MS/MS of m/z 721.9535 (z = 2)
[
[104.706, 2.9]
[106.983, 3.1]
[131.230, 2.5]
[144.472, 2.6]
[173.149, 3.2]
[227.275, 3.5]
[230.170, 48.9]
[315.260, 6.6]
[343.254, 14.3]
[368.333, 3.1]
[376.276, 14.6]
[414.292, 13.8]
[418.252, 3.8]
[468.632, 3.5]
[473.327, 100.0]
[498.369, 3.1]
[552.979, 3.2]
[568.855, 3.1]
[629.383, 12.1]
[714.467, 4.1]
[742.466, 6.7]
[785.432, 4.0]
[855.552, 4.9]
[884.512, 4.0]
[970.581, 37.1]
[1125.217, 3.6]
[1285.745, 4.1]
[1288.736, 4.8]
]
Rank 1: [+229.1629]-IATGGIIDPK[+229.1629]
Confidence: near certain
Mass error: +1.0 ppm
Bond coverage: 7 of 9
From protein: Desmoplakin (DSP, P15924)
Observed mass: 1441.892 Da
Termini: one end was not made by the enzyme
Fragment assignments: 230.170: whole tag | 315.260: a1 | 343.254: b1 | 376.276: y1 | 414.292: b2 | 473.327: y2 | 629.383: b5 | 714.467: a6 | 742.466: b6 | 855.552: b7 | 970.581: b8

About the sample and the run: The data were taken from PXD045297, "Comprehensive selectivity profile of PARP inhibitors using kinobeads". Origin (species): Homo sapiens. Conditions of this sample: material: lysate mix of HEK293, K-562, HepG2 cells and placenta; method: kinobeads pull-down, TMT labelled. enzyme=trypsin.